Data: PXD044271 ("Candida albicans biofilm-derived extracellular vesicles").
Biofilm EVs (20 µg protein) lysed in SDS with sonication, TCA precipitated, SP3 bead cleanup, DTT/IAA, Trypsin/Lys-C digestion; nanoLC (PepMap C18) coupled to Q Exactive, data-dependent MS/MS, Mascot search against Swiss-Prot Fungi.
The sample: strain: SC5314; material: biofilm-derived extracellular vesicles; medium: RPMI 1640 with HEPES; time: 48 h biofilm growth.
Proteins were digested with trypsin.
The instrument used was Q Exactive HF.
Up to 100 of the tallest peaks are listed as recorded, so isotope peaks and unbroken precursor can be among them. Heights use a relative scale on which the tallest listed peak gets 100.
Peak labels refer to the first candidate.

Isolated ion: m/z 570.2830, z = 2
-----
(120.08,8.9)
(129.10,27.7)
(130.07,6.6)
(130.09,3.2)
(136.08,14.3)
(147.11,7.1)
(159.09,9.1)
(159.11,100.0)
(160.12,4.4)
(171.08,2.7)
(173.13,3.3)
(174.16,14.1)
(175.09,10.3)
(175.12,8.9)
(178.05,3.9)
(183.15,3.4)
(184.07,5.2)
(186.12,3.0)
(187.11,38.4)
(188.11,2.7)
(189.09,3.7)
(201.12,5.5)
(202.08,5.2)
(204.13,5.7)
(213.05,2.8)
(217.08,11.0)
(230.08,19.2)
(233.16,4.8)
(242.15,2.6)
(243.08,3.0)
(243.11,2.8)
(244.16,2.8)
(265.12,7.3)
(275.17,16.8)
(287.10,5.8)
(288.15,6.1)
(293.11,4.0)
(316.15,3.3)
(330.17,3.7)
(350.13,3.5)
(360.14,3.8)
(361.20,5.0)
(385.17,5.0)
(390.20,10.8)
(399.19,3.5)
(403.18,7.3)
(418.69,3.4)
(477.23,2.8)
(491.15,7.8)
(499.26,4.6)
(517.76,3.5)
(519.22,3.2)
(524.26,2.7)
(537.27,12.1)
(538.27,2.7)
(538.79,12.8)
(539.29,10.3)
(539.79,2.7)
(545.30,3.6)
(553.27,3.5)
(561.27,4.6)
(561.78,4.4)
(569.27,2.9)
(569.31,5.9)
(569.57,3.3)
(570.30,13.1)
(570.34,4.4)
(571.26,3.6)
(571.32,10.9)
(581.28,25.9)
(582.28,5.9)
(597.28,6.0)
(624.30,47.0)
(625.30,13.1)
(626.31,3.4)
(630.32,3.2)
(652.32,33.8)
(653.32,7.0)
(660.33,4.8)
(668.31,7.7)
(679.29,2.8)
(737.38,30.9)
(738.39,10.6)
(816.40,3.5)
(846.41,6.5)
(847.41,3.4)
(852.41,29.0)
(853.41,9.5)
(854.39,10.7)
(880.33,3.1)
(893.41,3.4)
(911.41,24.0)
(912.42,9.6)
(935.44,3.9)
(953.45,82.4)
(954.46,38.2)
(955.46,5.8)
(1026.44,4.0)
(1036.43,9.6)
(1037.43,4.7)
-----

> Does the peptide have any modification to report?
None to report.

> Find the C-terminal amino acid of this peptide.
Lysine, written K.

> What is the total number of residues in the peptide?
The peptide has 11 residues.

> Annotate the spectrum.
120.08 [Imm-F], 129.10 [y1-H2O], 130.09 [y1-NH3], 147.11 [y1], 159.11 [a2], 160.12 [a2 iso1], 173.13 [internal-VT-CO], 186.12 [y2-H2O], 187.11 [b2], 188.11 [b2 iso1], 189.09 [internal-TD-CO], 201.12 [internal-VT], 204.13 [y2], 217.08 [internal-TD], 275.17 [y3], 288.15 [b3], 316.15 [internal-VTD], 330.17 [internal-TDI], 350.13 [internal-SFD], 385.17 [b4-H2O], 390.20 [y4], 403.18 [b4], 477.23 [y9(2+)], 517.76 [y10-H2O(2+)], 537.27 [y5], 538.27 [y5 iso1], 561.27 [prec-H2O(2+)], 624.30 [y6], 625.30 [y6 iso1], 626.31 [y6 iso2], 737.38 [y7], 738.39 [y7 iso1], 852.41 [y8], 853.41 [y8 iso1], 935.44 [y9-H2O], 953.45 [y9], 954.46 [y9 iso1], 955.46 [y9 iso2]

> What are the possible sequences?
{"SVTDISFDAGK": "secure"}

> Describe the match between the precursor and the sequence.
Compared with the calculated m/z (570.2826), the error amounts to +0.7 ppm.

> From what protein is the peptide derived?
Aminopeptidase 2 (APE2, Q59KZ1), residues 130 to 140.

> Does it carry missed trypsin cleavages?
Zero.

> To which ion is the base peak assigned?
The identity of the m/z 159.11 peak is a2: the first 2 residues (SV), charge 1+, minus CO.